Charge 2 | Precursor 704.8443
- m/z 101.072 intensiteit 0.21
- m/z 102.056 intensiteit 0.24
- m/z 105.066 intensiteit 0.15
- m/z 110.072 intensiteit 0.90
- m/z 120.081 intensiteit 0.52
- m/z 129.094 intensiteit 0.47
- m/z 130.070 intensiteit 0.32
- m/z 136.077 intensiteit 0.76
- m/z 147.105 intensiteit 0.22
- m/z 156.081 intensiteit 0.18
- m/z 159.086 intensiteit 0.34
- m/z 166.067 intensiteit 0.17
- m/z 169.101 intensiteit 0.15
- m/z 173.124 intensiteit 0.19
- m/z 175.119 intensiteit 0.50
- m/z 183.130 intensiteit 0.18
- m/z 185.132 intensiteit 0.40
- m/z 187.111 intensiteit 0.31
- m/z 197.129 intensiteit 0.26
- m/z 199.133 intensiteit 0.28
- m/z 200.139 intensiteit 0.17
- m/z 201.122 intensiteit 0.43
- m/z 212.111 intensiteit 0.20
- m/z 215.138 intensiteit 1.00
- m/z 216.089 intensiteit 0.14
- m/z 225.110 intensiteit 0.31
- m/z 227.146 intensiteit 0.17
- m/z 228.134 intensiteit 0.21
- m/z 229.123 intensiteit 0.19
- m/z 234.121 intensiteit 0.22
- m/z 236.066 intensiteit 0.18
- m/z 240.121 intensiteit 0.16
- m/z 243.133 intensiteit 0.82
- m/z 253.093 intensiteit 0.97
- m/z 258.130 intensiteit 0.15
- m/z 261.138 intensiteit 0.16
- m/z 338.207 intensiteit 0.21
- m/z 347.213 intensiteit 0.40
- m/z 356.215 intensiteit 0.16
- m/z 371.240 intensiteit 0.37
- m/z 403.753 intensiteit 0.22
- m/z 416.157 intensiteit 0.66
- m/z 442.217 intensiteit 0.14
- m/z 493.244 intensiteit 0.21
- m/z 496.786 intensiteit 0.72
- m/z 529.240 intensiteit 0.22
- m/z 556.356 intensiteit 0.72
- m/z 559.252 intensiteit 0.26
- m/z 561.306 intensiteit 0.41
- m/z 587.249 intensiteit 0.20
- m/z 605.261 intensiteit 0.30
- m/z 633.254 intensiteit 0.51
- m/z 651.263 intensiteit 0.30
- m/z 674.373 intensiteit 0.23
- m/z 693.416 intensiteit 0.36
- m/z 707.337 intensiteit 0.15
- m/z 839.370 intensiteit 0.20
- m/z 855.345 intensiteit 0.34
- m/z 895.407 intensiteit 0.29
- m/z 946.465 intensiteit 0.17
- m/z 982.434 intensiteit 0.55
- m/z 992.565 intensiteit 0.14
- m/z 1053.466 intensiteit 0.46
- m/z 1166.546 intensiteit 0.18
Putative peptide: ELLASGMVDNMTK [near certain]
Elemental formula: C58H101N15O21S2
Theoretical neutral mass: 1407.6738 Da
Precursor mass error: +0.2 ppm
Explained intensity: 20%
Bond coverage: 6 of 12
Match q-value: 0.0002
Protein's organism: Homo sapiens
Residues the ladder does not order: E1-L2, G6-M7, V8-D9, N10-K13
Interpreted peaks: 102.056 (a1) | 215.138 (a2) | 243.133 (b2) | 338.207 (b3-H2O) | 356.215 (b3) | 493.244 (y4) | 707.337 (y6) | 895.407 (y8) | 982.434 (y9) | 1053.466 (y10) | 1166.546 (y11)

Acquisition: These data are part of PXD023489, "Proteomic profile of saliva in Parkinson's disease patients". Sample source (organism): Homo sapiens. Experimental condition: material: saliva. Digest: trypsin. Spectrometer: Q Exactive.